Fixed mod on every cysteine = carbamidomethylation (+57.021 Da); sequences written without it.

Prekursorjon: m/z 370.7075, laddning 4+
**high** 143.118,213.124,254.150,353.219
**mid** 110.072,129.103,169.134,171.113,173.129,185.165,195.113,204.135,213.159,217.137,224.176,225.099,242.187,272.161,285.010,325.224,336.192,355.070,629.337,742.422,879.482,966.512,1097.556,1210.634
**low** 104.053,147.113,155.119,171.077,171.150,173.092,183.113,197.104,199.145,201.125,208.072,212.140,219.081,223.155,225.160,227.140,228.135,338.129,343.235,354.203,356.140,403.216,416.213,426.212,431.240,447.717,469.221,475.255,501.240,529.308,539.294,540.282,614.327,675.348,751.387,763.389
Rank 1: AVVLMSHLGRPDGK
Estimated confidence: 0.99
Molecular formula: C64H110N20O18S
Calculated monoisotopic mass: 1478.8028 Da
Explained intensity: 39%
Species: Sordaria macrospora
Measured neutral mass: 1478.801 Da
Order taken from the database: A1-V2, G9-R10, P11-D12
Assignments:
104.053	imm(M)
110.072	imm(H)
129.103	y1-H2O
143.118	a2
147.113	y1
171.113	b2
204.135	y2
242.187	a3
338.129	internal-MSH-H2O
356.140	internal-MSH
416.213	y4
426.212	internal-GRPD
431.240	y8-H2O++
469.221	internal-LMSH
629.337	y6
742.422	y7
879.482	y8
966.512	y9
1097.556	y10
1210.634	y11

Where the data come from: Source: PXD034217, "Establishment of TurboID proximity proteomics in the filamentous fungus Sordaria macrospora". The sample was prepared from Sordaria macrospora. Conditions of this sample: material: mycelium; medium: Sordaria Westergaard's medium with 50 nM biotin and 40 mg/L arginine; time: 4 days growth; treatment: biotin boost 10 µM, 30 min; extract: biotin affinity purification (Strep-Tactin). Protein cleavage by trypsin. Spectrometer: Q Exactive HF. Processing: isotope clusters collapsed and converted to charge 1; other peaks left as measured.